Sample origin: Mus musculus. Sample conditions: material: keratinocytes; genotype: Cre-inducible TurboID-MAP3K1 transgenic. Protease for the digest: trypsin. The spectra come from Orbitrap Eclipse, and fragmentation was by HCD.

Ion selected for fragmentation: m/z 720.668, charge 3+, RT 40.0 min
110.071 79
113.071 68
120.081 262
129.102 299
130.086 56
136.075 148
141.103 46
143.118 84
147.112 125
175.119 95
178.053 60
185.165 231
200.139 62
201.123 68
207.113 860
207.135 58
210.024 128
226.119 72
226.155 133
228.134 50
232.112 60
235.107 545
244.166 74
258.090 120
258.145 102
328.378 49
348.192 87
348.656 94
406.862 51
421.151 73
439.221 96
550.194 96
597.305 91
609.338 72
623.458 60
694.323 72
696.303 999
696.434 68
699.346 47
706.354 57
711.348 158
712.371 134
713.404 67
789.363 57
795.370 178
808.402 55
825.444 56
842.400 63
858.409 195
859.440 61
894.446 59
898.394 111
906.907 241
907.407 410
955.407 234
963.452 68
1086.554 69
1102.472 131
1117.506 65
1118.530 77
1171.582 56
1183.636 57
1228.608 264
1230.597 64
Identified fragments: y1 +K (147.11); y3 +YE (439.22); y5 +PC[+57.0215] (696.30); y5^2+ (348.66); y6 +V (795.37); y7 +C[+57.0215] (955.41); y8 +F (1102.47); y14^2+ (906.91); y15^2+ +I (963.45); b2 +SF (235.11); b3 +I (348.19); y1-H2O (129.10); y1-NH3 (130.09); y2-H2O (258.15); y14-NH3^2+ (898.39); a2 (207.11); internal PK (226.16); internal PC[+57.0215] (258.09); internal PC[+57.0215]YE (550.19); internal PKENQN (711.35); immonium F (120.08); immonium Y (136.08); y14^2+ isotope (907.41)
Leading candidate: SFIPKENQNFC[+57.0215]VPC[+57.0215]YEK
Confidence: 0.99
Runners-up: -
Elemental formula: C96H142N24O29S2 | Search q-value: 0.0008 | Protein: Four and a half LIM domains protein 2 (Fhl2, O70433)